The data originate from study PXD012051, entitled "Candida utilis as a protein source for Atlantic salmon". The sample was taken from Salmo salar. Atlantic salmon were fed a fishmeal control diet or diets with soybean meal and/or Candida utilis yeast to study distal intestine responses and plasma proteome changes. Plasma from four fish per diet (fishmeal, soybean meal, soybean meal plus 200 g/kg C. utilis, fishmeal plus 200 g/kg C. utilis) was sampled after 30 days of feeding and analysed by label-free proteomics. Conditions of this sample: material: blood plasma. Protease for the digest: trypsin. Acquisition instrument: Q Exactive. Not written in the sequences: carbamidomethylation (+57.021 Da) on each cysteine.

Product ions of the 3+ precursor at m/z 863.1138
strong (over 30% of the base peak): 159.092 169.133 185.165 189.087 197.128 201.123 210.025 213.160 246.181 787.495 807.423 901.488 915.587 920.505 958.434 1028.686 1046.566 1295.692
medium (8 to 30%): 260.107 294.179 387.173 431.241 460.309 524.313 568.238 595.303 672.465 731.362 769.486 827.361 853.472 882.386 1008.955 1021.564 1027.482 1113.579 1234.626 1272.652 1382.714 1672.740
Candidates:
1) STGSYEKEMDGSSSLIKDIVTLVK, probability 90%
Calculated mass: 2586.3098 Da; Precursor mass error: +3.8 ppm; Intensity explained: 32%; Cleavages seen: 8 of 23; Species: Salmo salar
Peak identities:
  189.09 b2
  246.18 y2
  460.31 y4
  672.47 y6
  769.49 y7-H2O
  787.50 y7
  853.47 y16++
  882.39 b8
  915.59 y8
  958.43 b18++
  1046.57 y19++
  1672.74 b16